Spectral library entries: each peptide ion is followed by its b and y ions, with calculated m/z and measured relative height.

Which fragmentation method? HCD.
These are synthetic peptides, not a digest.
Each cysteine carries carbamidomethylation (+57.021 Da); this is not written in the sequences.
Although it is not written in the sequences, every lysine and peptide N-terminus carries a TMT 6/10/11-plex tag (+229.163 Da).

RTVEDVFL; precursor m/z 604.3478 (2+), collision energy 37
    132.102/2 <y1>
    279.170/7 <y2>
    358.219/4 <b4 2+>
    415.732/100 <b5 2+>
    465.266/13 <b6 2+>
    538.801/9 <b7 2+>
    715.430/2 <b4>
    830.457/39 <b5>
    929.525/12 <b6>
    1076.594/3 <b7>

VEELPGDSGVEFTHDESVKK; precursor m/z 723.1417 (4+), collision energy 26
    582.355/25 <y6 2+>
    641.019/50 <y13 3+>
    650.885/75 <y7 2+>
    700.408/100 <b4>
    701.409/75 <y8 2+>
    730.720/50 <y16 3+>
    774.943/50 <y9 2+>
    839.464/75 <y10 2+>

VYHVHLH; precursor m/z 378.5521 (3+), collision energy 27
    136.078/10 <imm(Y)>
    156.077/96 <y1>
    203.614/7 <y3 2+>
    253.148/16 <y4 2+>
    269.161/35 <y2>
    315.184/50 <b3 2+>
    321.677/7 <y5 2+>
    329.239/36 <b1>
    364.718/8 <b4 2+>
    403.209/2 <y6 2+>
    406.220/33 <y3>
    433.248/52 <b5 2+>
    489.790/7 <b6 2+>
    492.302/100 <b2>
    505.288/23 <y4>
    629.361/59 <b3>
    642.347/5 <y5>
    728.429/45 <b4>

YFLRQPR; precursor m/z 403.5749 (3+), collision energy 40
    136.589/2 <y2 2+>
    175.119/67 <y1>
    272.172/36 <y2>
    278.669/2 <y4 2+>
    335.211/3 <y5 2+>
    393.234/100 <b1>
    400.230/27 <y3>
    405.247/19 <b4 2+>
    408.746/9 <y6 2+>
    469.276/4 <b5 2+>
    540.302/63 <b2>
    556.331/2 <y4>
    653.386/21 <b3>
    669.415/3 <y5>
    809.487/2 <b4>

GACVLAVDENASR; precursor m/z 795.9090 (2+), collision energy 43
    175.119/65 <y1>
    262.151/15 <y2>
    287.192/40 <b1>
    333.188/13 <y3>
    358.229/39 <b2>
    431.207/3 <y8 2+>
    447.231/43 <y4>
    518.259/99 <b3>
    576.274/99 <y5>
    617.328/100 <b4>
    691.301/9 <y6>
    730.412/68 <b5>
    790.369/6 <y7>
    801.449/48 <b6>
    861.406/11 <y8>
    900.517/6 <b7>
    974.490/10 <y9>
    1015.544/14 <b8>
    1073.559/4 <y10>
    1144.587/3 <b9>
    1233.589/4 <y11>
    1304.626/2 <y12>
    1416.699/3 <b12>

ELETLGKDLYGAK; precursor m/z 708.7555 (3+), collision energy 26
    359.213/14 <b1>
    376.276/15 <y1>
    472.297/5 <b2>
    504.334/21 <y3>
    601.339/10 <b3>
    615.379/21 <b7 2+>
    626.887/6 <y7 2+>
    655.398/18 <y8 2+>
    667.398/19 <y4>
    672.892/100 <b8 2+>
    711.940/11 <y9 2+>
    729.434/40 <b9 2+>
    762.464/29 <y10 2+>
    780.482/44 <y5>
    810.966/25 <b10 2+>
    826.985/14 <y11 2+>
    839.477/8 <b11 2+>
    874.995/9 <b12 2+>
    883.527/27 <y12 2+>
    895.509/11 <y6>